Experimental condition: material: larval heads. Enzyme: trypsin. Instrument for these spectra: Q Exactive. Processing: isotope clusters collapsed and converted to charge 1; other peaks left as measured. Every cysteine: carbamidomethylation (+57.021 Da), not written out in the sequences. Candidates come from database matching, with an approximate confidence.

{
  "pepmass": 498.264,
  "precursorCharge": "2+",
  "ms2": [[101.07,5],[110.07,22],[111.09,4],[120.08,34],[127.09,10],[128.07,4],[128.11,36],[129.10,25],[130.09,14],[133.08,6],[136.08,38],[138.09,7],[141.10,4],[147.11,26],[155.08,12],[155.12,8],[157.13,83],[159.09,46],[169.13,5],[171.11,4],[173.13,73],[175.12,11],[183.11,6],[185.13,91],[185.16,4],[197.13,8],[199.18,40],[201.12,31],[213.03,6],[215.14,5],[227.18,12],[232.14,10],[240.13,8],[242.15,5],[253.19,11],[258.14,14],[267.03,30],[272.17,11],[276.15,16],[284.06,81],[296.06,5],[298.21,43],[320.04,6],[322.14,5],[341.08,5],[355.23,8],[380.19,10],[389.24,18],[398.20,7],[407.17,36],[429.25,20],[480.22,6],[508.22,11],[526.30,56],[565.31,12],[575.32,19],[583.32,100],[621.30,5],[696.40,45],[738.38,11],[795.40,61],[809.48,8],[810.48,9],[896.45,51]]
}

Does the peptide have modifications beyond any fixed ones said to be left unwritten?
No modifications to list.

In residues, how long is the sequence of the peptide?
Its length is 8 residues.

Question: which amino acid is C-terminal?
K (lysine).

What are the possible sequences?
#1 VTGYWIEK: 99%

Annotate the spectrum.
y1-H2O at 129.10; y1-NH3 at 130.09; imm. Y at 136.08; y1 at 147.11; imm. W at 159.09; a2 at 173.13; b2-H2O at 183.11; b2 at 201.12; b3-H2O at 240.13; b3 at 258.14; y2 at 276.15; internal-TGY at 322.14; y3 at 389.24; y6^2+ at 398.20; internal-GYW at 407.17; internal-TGYW at 508.22; y4 at 575.32; y5 at 738.38; y6 at 795.40; y7 at 896.45

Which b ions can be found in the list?
b2 and b3.

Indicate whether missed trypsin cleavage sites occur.
Count: 0.

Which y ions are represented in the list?
y1, y2, y3, y4, y5, y6 and y7.

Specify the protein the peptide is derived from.
Titin isoform X1 (ttn.2, A0AC58GHF7), residues 27567 to 27574; it is shared, with other genes numbering 1.